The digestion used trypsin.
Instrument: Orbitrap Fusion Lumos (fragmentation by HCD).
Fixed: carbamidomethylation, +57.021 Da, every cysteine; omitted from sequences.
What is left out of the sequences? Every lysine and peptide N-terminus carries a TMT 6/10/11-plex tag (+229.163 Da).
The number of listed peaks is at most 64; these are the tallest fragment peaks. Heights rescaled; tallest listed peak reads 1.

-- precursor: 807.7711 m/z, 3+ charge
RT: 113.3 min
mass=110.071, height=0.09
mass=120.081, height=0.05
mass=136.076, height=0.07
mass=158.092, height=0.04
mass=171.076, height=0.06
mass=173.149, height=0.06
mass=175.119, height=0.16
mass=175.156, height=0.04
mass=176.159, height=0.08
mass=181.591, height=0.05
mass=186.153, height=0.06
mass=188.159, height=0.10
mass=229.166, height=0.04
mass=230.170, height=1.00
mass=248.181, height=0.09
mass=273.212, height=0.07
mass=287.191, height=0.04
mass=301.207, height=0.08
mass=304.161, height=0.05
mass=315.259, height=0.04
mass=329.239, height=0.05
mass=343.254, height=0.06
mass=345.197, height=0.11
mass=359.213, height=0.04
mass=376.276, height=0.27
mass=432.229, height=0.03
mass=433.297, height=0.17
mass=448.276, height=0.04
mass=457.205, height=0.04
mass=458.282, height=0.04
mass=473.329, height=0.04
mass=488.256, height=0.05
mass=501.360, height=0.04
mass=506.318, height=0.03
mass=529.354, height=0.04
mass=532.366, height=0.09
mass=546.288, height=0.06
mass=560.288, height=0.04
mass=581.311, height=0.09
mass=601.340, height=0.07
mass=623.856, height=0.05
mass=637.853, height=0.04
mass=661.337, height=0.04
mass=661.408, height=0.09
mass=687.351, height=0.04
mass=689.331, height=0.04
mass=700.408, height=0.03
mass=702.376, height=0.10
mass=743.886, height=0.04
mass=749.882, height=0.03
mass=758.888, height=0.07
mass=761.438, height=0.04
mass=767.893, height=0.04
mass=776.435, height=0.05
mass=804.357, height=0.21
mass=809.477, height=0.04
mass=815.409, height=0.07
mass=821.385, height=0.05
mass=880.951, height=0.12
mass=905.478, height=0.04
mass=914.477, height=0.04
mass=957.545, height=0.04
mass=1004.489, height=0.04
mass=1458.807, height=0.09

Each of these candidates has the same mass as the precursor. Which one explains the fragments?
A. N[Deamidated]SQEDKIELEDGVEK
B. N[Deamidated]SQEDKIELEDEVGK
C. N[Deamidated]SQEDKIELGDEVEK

N[Deamidated]SQEDKIELEDEVGK, listed as B.

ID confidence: 99%
Labelled peaks: 376.276 [y1 +K] | 433.297 [y2 +G] | 532.366 [y3 +V] | 661.408 [y4 +E] | 776.435 [y5 +D] | 905.478 [y6 +E] | 809.477 [y10 2+] | 345.197 [b1 +N[Deamidated]] | 432.229 [b2 +S] | 560.288 [b3 +Q] | 689.331 [b4 +E] | 804.357 [b5 +D] | 581.311 [b6 2+ +K] | 637.853 [b7 2+ +I] | 702.376 [b8 2+ +E] | 880.951 [b11 2+ +LED] | 661.337 [a4] | 230.170 [cleaved tag]